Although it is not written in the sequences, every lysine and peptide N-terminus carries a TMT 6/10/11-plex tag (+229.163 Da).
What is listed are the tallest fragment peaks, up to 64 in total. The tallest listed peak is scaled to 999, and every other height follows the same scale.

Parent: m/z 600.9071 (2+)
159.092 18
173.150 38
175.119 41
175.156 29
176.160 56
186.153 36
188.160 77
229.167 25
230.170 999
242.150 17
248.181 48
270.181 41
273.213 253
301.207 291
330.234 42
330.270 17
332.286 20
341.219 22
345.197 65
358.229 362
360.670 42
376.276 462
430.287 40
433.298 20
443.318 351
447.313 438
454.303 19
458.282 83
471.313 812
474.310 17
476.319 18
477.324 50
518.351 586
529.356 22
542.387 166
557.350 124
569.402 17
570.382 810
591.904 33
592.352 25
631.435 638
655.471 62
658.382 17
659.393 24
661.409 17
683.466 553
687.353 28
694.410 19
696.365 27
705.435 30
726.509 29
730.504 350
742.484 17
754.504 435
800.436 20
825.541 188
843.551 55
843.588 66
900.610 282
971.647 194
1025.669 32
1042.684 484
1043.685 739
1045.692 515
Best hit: AGLVLAAK [confident]
Modified residues: only the fixed ones; Monoisotopic mass: 1199.8007 Da; Precursor mass error: -0.9 ppm; Matched intensity: 72%; Bonds covered: 7 of 7; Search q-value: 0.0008; Species: Drosophila melanogaster; Precursor neutral mass: 1199.800 Da; Order taken from the database: none
Matched peaks: y(1) 376.276, y(2) 447.313, y(3) 518.351, y(4) 631.435, y(5) 730.504, y(6) 843.588, y(7) 900.610, b(1) 301.207, b(2) 358.229, b(3) 471.313, b(4) 570.382, b(5) 683.466, b(6) 754.504, b(7) 825.541, y(2)-NH3 430.287, a(1) 273.213, a(2) 330.234, a(3) 443.318, a(4) 542.387, a(5) 655.471, a(6) 726.509, prec-H2O^2 591.904, int(GLV) 270.181, cleaved tag 230.170

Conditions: Sample from Drosophila melanogaster. Sample conditions: run type: fraction series; strain: w1118; material: thorax (skeletal muscle), male; mixed conditions: age 1 week and 8 weeks; fraction: 13. Enzyme: trypsin. Setup: Orbitrap Fusion, HCD.